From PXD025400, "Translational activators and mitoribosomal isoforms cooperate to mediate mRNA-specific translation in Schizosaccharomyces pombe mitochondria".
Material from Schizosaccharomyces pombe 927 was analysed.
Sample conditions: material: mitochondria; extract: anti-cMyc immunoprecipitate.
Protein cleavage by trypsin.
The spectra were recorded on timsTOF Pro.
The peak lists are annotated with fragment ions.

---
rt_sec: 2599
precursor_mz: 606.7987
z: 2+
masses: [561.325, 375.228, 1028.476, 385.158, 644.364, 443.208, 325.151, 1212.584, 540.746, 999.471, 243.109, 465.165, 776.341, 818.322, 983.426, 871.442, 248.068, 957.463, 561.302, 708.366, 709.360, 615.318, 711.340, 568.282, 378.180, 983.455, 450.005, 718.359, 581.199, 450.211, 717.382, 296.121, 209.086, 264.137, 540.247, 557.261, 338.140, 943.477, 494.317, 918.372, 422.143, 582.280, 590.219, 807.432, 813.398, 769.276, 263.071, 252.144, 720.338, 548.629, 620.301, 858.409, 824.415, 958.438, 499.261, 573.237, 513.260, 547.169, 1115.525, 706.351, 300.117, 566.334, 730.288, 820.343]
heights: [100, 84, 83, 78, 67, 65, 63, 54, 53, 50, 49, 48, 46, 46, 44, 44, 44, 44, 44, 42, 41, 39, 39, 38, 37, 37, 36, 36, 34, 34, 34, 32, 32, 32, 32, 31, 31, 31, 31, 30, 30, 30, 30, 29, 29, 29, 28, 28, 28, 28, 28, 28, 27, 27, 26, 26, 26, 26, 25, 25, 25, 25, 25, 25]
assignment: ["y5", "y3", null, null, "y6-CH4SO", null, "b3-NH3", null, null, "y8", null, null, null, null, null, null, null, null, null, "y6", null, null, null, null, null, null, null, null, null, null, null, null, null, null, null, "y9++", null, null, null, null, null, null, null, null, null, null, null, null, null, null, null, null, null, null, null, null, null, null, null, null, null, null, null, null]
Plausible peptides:
- VNQYM[Oxidation]SVIDK [probable]
Calculated mass: 1211.5856 Da
Error: -2.3 ppm
Matched intensity: 18%
Backbone bonds with an ion: 5 of 9
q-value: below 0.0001
Taxon: Schizosaccharomyces pombe
Observed mass: 1211.583 Da